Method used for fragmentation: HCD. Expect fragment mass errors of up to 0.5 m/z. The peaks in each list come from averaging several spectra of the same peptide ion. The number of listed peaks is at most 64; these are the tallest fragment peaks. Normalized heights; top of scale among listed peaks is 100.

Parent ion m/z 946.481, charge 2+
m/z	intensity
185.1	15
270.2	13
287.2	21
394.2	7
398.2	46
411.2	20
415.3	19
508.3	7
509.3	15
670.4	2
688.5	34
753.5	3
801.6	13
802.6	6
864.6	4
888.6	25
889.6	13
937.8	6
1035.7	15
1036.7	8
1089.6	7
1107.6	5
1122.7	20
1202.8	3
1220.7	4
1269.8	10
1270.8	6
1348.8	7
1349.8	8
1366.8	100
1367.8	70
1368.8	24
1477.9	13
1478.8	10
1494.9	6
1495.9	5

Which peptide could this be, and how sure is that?
DPGQQPFSFSIGQGSVIK
Probability correct: 0.99
Also possible: none found

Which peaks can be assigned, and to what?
{"185.1": "a2", "270.2": "b3", "398.2": "b4", "508.3": "b5-H2O", "509.3": "b5-NH3", "670.4": "y7-H2O", "688.5": "y7", "753.5": "b7-NH3", "801.6": "y8", "802.6": "y8 M+1", "888.6": "y9", "889.6": "y9 M+1", "1035.7": "y10", "1036.7": "y10 M+1", "1122.7": "y11", "1269.8": "y12", "1270.8": "y12 M+1", "1348.8": "y13-H2O", "1349.8": "y13-NH3", "1366.8": "y13", "1367.8": "y13 M+1", "1477.9": "y14-NH3", "1478.8": "y14-NH3 M+1", "1494.9": "y14", "1495.9": "y14 M+1"}

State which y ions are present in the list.
y7, y8, y9, y10, y11, y12, y13 and y14.

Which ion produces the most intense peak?
Peak m/z 1366.8 -> y13: the last 13 residues (PFSFSIGQGSVIK), charge 1+.